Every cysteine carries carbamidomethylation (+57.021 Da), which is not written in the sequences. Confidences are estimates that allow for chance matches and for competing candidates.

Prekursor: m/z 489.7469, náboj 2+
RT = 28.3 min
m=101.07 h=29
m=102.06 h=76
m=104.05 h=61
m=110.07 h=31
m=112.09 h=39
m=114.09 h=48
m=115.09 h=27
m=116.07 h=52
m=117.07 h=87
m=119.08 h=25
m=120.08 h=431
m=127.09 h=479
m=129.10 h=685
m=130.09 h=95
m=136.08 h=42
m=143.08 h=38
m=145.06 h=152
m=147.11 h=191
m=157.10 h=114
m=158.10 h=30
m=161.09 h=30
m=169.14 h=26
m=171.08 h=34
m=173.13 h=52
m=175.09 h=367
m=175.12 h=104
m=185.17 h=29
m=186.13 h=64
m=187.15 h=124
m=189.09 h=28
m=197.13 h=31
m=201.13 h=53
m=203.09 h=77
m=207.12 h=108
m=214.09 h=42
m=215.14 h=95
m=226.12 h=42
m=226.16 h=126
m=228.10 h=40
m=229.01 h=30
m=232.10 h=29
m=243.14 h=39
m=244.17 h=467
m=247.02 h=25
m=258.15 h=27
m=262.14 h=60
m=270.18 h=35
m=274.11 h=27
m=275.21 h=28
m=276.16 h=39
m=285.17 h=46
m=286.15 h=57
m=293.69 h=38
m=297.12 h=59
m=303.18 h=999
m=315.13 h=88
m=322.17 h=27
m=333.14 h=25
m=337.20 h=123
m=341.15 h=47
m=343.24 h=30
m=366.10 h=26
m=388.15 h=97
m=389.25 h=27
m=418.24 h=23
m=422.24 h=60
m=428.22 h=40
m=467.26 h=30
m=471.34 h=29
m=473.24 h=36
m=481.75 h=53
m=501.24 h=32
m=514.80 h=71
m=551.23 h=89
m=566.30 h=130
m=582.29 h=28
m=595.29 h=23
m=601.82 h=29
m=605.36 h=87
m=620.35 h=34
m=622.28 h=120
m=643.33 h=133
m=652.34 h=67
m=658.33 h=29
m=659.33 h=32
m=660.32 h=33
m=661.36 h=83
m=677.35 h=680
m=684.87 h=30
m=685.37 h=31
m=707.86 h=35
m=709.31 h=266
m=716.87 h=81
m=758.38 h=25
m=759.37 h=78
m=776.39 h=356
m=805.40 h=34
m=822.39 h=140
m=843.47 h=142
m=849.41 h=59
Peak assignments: y1 = 147.11; y2 = 262.14; y5 = 551.23; y6 = 622.28; y7 = 709.31; y8 = 822.39; b2 = 157.10; b3 = 270.18; y1-NH3 = 130.09; a2 = 129.10
Best match: GVLSASSDDK (near certain, 99%)
Modified residues: none
Error: +13.0 ppm
Backbone bonds with an ion: 6 of 9
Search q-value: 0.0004
Order not shown by the fragments: G1-V2, S6-D8

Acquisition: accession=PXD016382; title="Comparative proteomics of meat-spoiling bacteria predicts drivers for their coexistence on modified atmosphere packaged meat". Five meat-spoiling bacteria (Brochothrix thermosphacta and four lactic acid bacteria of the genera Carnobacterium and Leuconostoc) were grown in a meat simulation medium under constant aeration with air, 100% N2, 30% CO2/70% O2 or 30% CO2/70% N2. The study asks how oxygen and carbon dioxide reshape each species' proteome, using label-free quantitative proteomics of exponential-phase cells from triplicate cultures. The sample: material: bacterial cells; medium: meat simulation medium; time: exponential growth phase. Peptides were produced with trypsin as the protease. Instrument used: Q Exactive HF-X. Fragmentation used: HCD.